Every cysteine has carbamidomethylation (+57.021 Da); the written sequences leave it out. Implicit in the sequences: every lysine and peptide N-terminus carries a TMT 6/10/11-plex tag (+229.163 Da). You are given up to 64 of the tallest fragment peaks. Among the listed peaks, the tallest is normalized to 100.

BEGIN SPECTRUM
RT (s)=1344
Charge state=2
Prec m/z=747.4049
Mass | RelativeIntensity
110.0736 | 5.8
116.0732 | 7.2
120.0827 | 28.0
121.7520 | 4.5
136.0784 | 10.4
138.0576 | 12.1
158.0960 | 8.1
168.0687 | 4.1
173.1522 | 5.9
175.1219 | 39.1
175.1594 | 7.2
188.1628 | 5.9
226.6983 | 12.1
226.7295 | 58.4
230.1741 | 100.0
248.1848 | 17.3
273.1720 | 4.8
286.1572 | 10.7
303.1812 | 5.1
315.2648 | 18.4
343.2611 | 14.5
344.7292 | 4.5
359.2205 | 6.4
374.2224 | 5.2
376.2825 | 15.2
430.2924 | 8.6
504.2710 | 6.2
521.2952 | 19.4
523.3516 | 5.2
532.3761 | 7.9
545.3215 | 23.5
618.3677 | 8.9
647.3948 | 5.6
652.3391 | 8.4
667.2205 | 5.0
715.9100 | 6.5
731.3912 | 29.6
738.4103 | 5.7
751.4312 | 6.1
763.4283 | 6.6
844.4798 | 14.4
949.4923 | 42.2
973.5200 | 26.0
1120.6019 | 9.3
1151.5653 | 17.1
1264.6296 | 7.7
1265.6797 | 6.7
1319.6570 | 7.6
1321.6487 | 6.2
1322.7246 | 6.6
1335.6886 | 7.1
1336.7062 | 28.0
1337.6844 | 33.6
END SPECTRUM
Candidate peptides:
1. ISDGEIEFAQR 99%
Elemental formula: C62[13C]4H105N16[15N]O22 | Precursor neutral mass: 1492.795 Da | Residues whose order the peaks leave open: G4-E5
Matched peaks: 120.08 (Imm-F) | 158.10 (y1-NH3) | 175.12 (y1) | 230.17 (intact tag) | 286.16 (y2-NH3) | 303.18 (y2) | 315.26 (a1) | 343.26 (b1) | 374.22 (y3) | 430.29 (b2) | 504.27 (y4-NH3) | 521.30 (y4) | 545.32 (b3) | 731.39 (b5) | 738.41 (p-H2O^2) | 763.43 (y6) | 844.48 (b6) | 949.49 (y8) | 973.52 (b7) | 1120.60 (b8) | 1151.57 (y10)

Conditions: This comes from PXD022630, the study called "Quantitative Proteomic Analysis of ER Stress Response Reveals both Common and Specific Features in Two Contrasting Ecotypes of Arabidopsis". Source organism: Arabidopsis thaliana. Proteins were subjected to digestion with trypsin. Tandem mass spectra were obtained on Q Exactive by means of HCD fragmentation.